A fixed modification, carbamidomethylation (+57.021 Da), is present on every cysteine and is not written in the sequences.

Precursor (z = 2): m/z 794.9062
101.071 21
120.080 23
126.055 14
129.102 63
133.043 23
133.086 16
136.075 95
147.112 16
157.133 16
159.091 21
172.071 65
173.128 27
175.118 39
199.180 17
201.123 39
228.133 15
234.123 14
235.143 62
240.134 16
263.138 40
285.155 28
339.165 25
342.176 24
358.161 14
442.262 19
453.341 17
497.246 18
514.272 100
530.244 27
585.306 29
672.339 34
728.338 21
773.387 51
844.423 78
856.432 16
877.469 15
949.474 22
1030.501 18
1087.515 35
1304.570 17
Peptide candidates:
* VYVEELKPTPEGDL (fair, 70%)
Assigned peaks:
530.24 y5
728.34 y7 +PT
856.43 y8 +K
263.14 b2 +VY
235.14 a2
358.16 int. VEE
136.08 imm. Y

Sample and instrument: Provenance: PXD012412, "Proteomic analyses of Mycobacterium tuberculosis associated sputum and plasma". Species in the dataset: Mycobacterium tuberculosis and Homo sapiens. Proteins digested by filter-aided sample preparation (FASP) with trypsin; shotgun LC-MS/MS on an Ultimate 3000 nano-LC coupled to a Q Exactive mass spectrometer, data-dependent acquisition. Experimental condition: extract: FASP tryptic digest. Digest: trypsin. Instrument and fragmentation method: Q Exactive, HCD.